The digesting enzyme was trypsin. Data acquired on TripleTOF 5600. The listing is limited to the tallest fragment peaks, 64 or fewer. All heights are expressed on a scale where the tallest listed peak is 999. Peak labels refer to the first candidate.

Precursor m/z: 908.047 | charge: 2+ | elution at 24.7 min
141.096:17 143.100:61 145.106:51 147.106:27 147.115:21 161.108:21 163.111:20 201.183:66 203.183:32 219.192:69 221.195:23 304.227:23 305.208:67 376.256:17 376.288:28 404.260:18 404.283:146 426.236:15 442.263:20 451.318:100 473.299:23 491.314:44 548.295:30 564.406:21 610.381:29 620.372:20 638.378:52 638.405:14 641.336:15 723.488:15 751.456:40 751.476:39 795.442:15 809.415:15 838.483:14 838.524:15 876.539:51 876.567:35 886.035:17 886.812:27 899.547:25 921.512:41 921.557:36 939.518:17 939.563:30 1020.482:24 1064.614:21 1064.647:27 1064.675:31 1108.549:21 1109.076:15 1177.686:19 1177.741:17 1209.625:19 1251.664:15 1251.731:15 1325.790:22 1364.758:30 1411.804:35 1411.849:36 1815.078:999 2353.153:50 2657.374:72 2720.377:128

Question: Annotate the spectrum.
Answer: 451.32 is y1 +K(+304.21); 564.41 is y2 +I; 876.54 is y5 +PTN; 1064.61 is y7 +ST; 1411.80 is y10 +SFI; 404.28 is b1 +(+304.21)-V; 491.31 is b2 +S; 638.38 is b3 +F; 751.46 is b4 +I; 838.48 is b5 +S; 939.56 is b6 +T; 1364.76 is b10; 473.30 is b2-H2O; 620.37 is b3-H2O; 376.29 is a1; 610.38 is a3; 899.55 is precursor-NH3²⁺; 1815.08 is precursor

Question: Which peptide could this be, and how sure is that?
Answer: (+304.21)-VSFISTPTNIK(+304.21)
Probability: 0.99
Close rivals: -

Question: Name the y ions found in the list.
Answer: y1, y2, y5, y7 and y10.

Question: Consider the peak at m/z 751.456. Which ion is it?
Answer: m/z 751.456 represents b4, namely the first 4 residues (VSFI), charge 1+.